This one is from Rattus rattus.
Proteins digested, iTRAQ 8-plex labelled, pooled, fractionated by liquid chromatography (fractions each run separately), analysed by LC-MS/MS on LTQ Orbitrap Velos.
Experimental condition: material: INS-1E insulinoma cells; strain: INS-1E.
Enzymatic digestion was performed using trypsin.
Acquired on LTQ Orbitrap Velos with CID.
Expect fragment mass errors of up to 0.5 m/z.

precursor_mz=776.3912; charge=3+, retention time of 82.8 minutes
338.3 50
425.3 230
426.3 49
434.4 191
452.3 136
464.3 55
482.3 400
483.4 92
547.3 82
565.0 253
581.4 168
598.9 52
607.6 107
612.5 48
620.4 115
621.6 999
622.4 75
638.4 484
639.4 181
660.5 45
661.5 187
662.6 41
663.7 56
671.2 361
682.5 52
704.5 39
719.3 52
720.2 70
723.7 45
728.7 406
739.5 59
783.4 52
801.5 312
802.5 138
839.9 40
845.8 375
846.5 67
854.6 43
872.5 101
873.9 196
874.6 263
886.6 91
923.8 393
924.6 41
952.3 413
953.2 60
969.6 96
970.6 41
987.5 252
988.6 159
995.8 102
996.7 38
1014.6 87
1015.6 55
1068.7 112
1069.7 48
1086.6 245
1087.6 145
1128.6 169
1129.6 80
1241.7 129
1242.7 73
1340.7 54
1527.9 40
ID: [iTRAQ8plex]-FTEGFQNIVDAYGVGSYR
Assignment confidence: 0.99
Other contenders: nothing close
Modified residues: an iTRAQ 8-plex tag on the N-terminus | Molecular formula: C99[13C]7H155N26[15N]O32 | Precursor mass error: -0.8 ppm | Share of listed intensity explained: 80% | Bonds covered: 15 of 17 | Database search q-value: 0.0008 | Measured neutral mass: 2326.152 Da | Stretches of unproven order: T2-E3, Y17-R18
Explained peaks: 338.3 y2 | 425.3 y3 | 482.3 y4 | 581.4 y5 | 638.4 y6 | 801.5 y7 | 872.5 y8 | 987.5 y9 | 1086.6 y10 | 452.3 b1 | 682.5 b3 | 739.5 b4 | 886.6 b5 | 1014.6 b6 | 1128.6 b7 | 565.0 b7++ | 1241.7 b8 | 621.6 b8++ | 1340.7 b9 | 671.2 b9++ | 728.7 b10++ | 845.8 b12++ | 873.9 b13++ | 923.8 b14++ | 952.3 b15++ | 995.8 b16++ | 464.3 y4-H2O | 620.4 y6-H2O | 783.4 y7-H2O | 426.3 y3 13C | 483.4 y4 13C | 639.4 y6 13C | 802.5 y7 13C | 988.6 y9 13C | 1015.6 b6 13C | 1087.6 y10 13C | 1129.6 b7 13C | 1242.7 b8 13C